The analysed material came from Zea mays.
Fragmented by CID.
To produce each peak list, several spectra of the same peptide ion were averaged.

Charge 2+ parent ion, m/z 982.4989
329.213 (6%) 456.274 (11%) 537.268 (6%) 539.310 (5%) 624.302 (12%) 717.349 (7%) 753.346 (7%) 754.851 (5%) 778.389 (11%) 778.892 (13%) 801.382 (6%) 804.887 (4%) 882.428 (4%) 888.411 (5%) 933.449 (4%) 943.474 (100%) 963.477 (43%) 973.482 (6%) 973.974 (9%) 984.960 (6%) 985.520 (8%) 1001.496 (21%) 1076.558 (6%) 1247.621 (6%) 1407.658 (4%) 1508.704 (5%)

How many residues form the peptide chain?
Peptide length = 18 residues.

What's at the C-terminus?
Arginine, i.e. R.

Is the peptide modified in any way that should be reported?
Yes, this peptide carries carbamidomethylation on C7.

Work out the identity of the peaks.
456.274 = b5, 537.268 = y4, 539.310 = b6-H2O, 624.302 = y5, 717.349 = b7, 753.346 = y6, 754.851 = y13^2, 882.428 = y16^2, 888.411 = b9, 963.477 = y8, 973.482 = precursor-H2O^2, 973.974 = precursor-NH3^2, 1001.496 = b10, 1076.558 = y9, 1247.621 = y11, 1407.658 = y12, 1508.704 = y13

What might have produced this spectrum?
VTGVVTC(cam)GNLPLESSFQR, 99%